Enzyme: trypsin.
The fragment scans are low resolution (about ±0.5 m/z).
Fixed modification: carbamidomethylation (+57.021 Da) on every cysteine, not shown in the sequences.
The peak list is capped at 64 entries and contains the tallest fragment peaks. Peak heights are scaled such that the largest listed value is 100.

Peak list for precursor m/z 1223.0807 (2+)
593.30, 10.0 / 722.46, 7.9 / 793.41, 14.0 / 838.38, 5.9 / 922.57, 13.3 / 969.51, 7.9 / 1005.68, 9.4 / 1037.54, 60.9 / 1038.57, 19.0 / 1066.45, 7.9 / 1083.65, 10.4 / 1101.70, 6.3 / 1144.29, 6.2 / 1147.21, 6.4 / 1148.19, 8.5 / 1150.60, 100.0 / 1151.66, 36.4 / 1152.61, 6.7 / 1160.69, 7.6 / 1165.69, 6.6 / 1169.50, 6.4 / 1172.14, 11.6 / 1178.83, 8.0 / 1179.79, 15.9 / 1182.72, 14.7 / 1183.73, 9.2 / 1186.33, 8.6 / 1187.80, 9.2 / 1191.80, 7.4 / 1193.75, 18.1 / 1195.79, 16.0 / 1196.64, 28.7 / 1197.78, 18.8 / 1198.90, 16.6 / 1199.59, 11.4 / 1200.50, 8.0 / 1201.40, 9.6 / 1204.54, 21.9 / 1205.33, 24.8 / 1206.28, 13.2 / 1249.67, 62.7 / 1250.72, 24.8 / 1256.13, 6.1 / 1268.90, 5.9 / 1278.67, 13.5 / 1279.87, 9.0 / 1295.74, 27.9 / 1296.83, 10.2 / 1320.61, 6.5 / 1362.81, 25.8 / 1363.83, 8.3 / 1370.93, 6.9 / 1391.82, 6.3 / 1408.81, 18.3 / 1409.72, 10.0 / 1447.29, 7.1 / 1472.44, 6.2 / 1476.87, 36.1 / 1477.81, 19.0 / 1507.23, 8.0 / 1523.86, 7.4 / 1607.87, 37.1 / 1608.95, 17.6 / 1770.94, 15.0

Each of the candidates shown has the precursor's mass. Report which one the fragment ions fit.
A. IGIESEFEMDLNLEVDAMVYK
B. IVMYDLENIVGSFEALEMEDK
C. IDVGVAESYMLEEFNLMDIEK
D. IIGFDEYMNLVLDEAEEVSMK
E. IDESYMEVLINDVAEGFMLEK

D. The matched b and y ions number 2 for A, 2 for B, 2 for C, 18 for D and 1 for E.

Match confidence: secure, 99%
Fragment matches: 593.30 (y5), 722.46 (y6), 793.41 (y7), 838.38 (b7), 922.57 (y8), 969.51 (b8), 1037.54 (y9), 1038.57 (y9 isotope), 1066.45 (b9-NH3), 1083.65 (b9), 1150.60 (y10), 1151.66 (y10 isotope), 1196.64 (b10), 1197.78 (b10 isotope), 1249.67 (y11), 1250.72 (y11 isotope), 1278.67 (b11-NH3), 1279.87 (b11-NH3 isotope), 1295.74 (b11), 1296.83 (b11 isotope), 1362.81 (y12), 1363.83 (y12 isotope), 1391.82 (b12-NH3), 1408.81 (b12), 1409.72 (b12 isotope), 1476.87 (y13), 1477.81 (y13 isotope), 1523.86 (b13), 1607.87 (y14), 1608.95 (y14 isotope), 1770.94 (y15)